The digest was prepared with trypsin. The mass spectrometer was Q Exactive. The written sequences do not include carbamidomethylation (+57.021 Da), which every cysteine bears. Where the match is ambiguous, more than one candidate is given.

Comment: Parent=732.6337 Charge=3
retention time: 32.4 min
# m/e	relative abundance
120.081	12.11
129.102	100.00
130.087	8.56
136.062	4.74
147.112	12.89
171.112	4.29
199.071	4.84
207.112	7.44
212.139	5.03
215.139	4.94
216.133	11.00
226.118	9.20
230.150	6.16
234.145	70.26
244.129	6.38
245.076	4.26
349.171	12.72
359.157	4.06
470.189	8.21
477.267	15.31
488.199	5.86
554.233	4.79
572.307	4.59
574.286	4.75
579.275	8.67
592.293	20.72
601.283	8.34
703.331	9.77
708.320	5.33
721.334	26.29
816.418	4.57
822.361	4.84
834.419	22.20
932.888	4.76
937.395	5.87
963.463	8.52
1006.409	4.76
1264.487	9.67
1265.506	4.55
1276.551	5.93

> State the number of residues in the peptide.
Length: 18 residues.

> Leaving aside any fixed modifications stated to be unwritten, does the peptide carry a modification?
Yes. The peptide carries the following: phosphorylation on S9.

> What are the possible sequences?
KTSFDENDS(+79.97)EELEDKDSK, probability 99%

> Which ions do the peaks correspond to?
y1 = 147.112 | y2 = 234.145 | y3 = 349.171 | y4 = 477.267 | y5 = 592.293 | y6 = 721.334 | y7 = 834.419 | y8 = 963.463 | b2 = 230.150 | b5 = 579.275 | b6 = 708.320 | b7 = 822.361 | b8 = 937.395 | y1-H2O = 129.102 | y1-NH3 = 130.087 | y2-H2O = 216.133 | y5-H2O = 574.286 | y6-H2O = 703.331 | y11-H3PO4 = 1276.551 | b2-H2O = 212.139 | b9-H3PO4 = 1006.409 | b11-H3PO4 = 1264.487 | b16-H3PO4++ = 932.888 | int DK = 244.129 | int DE = 245.076 | int DKD = 359.157 | int EDKD = 488.199 | immonium F = 120.081

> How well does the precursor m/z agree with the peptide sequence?
The calculated m/z is 732.6336, so the error is +0.1 ppm.

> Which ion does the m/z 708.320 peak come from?
m/z 708.320 represents b6, namely the first 6 residues (KTSFDE), charge 1+.

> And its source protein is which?
Eukaryotic translation initiation factor 5B (Eif5b, Q05D44), residues 106 to 123.

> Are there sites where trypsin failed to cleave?
Yes, 2; the enzyme did not cut after K1 and K15.